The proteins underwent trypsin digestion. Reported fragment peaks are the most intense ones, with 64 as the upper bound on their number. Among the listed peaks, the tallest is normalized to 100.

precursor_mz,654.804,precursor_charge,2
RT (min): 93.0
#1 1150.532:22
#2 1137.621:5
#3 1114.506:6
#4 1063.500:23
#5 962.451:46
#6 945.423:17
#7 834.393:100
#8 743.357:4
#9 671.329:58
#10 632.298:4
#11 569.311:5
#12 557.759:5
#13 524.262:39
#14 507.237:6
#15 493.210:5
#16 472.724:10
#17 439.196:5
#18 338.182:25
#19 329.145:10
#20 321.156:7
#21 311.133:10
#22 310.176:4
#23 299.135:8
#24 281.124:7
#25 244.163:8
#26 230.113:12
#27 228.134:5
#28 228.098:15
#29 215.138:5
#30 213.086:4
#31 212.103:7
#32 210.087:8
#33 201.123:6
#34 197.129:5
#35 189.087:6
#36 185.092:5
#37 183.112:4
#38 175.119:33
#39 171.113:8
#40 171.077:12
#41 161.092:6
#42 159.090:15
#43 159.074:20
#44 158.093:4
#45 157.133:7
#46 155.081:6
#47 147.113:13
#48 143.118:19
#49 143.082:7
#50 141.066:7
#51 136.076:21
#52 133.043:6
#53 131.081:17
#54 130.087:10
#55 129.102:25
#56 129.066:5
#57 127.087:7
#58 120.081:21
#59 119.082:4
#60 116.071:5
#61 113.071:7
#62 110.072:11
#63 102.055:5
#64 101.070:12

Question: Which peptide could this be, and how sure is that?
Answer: {"ASSTQYFWYR": "near certain, 99%"}

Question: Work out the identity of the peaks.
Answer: 101.070: immonium Q, 120.081: immonium F, 131.081: a_2, 136.076: immonium Y, 141.066: b_2-H2O, 158.093: y_1-NH3, 159.074: b_2, 159.090: immonium W, 161.092: int ST-CO, 171.077: int ST-H2O, 175.119: y_1, 189.087: int ST, 212.103: int TQ-H2O, 228.098: b_3-H2O, 230.113: int TQ, 321.156: y_2-NH3, 329.145: b_4-H2O, 338.182: y_2, 439.196: int QYF, 507.237: y_3-NH3, 524.262: y_3, 671.329: y_4, 834.393: y_5, 945.423: y_6-NH3, 962.451: y_6, 1063.500: y_7, 1150.532: y_8

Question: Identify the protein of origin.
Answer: Sodium- and chloride-dependent transporter XTRP3A (Slc6a20a, Q8VDB9), residues 142 to 151 (other genes whose proteins hold it: 2).